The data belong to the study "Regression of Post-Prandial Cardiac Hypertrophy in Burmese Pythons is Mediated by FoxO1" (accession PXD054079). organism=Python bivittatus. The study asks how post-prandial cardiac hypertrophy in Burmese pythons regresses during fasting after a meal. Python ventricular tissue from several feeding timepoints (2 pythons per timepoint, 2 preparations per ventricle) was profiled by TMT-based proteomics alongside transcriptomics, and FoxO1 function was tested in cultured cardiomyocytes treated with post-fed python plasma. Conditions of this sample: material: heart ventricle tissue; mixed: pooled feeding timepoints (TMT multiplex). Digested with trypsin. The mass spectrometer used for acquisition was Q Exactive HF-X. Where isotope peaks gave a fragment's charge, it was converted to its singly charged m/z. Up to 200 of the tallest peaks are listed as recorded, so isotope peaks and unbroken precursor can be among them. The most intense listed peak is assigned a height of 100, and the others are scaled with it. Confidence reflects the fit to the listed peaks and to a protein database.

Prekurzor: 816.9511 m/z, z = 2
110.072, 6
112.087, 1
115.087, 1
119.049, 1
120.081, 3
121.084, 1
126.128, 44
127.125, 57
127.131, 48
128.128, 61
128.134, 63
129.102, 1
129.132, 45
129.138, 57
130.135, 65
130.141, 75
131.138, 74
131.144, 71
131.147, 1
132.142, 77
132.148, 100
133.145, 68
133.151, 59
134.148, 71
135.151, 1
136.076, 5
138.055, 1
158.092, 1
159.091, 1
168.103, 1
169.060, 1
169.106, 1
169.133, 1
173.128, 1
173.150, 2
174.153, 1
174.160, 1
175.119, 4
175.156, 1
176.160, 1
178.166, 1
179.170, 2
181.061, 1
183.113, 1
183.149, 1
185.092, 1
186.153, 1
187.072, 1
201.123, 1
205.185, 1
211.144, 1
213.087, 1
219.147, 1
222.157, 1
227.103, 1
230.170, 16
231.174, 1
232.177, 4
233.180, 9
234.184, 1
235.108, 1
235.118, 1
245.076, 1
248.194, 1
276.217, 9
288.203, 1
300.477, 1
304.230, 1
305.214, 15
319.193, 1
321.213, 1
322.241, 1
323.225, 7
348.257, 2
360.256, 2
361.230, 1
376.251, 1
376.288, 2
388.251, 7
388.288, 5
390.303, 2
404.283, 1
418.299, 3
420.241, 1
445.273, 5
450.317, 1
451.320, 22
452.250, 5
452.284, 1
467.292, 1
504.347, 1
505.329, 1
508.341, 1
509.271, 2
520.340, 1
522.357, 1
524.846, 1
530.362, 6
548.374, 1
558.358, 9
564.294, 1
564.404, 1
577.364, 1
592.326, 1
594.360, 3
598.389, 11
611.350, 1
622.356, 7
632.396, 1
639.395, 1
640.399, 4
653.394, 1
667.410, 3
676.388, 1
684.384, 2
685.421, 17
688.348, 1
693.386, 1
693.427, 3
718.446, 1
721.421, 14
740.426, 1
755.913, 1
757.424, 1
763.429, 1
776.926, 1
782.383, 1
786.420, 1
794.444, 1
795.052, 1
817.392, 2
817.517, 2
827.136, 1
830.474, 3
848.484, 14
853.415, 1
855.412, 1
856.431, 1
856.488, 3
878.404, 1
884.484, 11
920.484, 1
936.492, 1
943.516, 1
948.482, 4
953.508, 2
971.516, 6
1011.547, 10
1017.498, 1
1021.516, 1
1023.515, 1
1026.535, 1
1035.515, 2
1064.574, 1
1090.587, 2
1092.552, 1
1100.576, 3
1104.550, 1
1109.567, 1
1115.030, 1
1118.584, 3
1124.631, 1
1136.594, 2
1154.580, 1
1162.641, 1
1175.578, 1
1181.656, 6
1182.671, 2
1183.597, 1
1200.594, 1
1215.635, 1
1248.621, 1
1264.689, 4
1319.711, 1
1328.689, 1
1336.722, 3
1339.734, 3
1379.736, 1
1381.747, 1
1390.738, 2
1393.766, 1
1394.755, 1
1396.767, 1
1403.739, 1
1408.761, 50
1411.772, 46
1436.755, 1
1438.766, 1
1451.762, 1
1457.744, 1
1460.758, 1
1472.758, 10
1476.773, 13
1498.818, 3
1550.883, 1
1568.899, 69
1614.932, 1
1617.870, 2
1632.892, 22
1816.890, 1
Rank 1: [+304.2071]-M[+15.9949]GLYYSFK[+304.2071] (confident, 99%)
Modifications: a TMTpro tag on the N-terminus, oxidation on M1 and a TMTpro tag on K8 | Monoisotopic mass: 1631.8878 Da | Mass error: -0.1 ppm | Backbone bonds with an ion: 7 of 7 | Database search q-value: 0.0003 | Protein: 15-hydroxyprostaglandin dehydrogenase [NAD(+)] (HPGD, A0A9F2QZZ5) | Taxon: Python bivittatus | Stretches of unproven order: none
Identified fragments: reporter ion 132.148; reporter ion 132.142; reporter ion 130.141; reporter ion 131.138; reporter ion 134.148; reporter ion 131.144; reporter ion 133.145; reporter ion 130.135; reporter ion 128.134; reporter ion 128.128; reporter ion 133.151; reporter ion 129.138; reporter ion 127.125; reporter ion 127.131; reporter ion 129.132; reporter ion 126.128; y1 451.320; parent 1632.892; y3 685.421; intact tag 305.214; y4 848.484; b4-CH4SO 721.421; b5-CH4SO 884.484; y2 598.389; y5 1011.547; b3-CH4SO 558.358; b3 622.356; y7 1181.656; b6-CH4SO 971.516; b2-CH4SO 445.273; imm. Y 136.076; b1 452.250; b5 948.482; b7-CH4SO 1118.584; y3-H2O 667.410; imm. F 120.081; y4-H2O 830.474; a3 594.360; b2 509.271; b6 1035.515; y6 1124.631; a5 920.484; reporter ion 131.147; reporter ion 135.151; b6-H2O 1017.498; imm. F 13C 121.084